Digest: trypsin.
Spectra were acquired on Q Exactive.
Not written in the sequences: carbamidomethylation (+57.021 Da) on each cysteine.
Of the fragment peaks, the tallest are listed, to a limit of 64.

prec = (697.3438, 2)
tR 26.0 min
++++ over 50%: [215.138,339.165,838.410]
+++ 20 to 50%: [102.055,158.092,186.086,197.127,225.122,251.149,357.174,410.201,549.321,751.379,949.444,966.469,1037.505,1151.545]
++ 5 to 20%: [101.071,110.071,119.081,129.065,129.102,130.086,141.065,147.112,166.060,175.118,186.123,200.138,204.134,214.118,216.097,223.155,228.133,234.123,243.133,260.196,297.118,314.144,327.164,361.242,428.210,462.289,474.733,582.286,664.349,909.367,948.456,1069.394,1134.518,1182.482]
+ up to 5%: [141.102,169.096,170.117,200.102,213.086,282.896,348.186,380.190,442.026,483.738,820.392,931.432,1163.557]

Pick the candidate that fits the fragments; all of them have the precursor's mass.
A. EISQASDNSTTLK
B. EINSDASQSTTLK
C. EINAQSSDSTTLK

Pick C, EINAQSSDSTTLK.

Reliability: firm
Assigned peaks: imm Q at 101.07, a1 at 102.06, y1-H2O at 129.10, y1-NH3 at 130.09, y1 at 147.11, NA-CO internal at 158.09, NA internal at 186.09, AQ internal at 200.10, IN-CO internal at 200.14, a2 at 215.14, QS internal at 216.10, b2-H2O at 225.12, IN internal at 228.13, b2 at 243.13, y2 at 260.20, NAQ internal at 314.14, b3-H2O at 339.17, b3 at 357.17, y3 at 361.24, b4-H2O at 410.20, b4 at 428.21, y4 at 462.29, y9-H2O++ at 474.73, y9++ at 483.74, y5 at 549.32, y6 at 664.35, y7 at 751.38, y8-H2O at 820.39, y8 at 838.41, y9-H2O at 948.46, y9-NH3 at 949.44, y9 at 966.47, y10 at 1037.51, y11-NH3 at 1134.52, y11 at 1151.55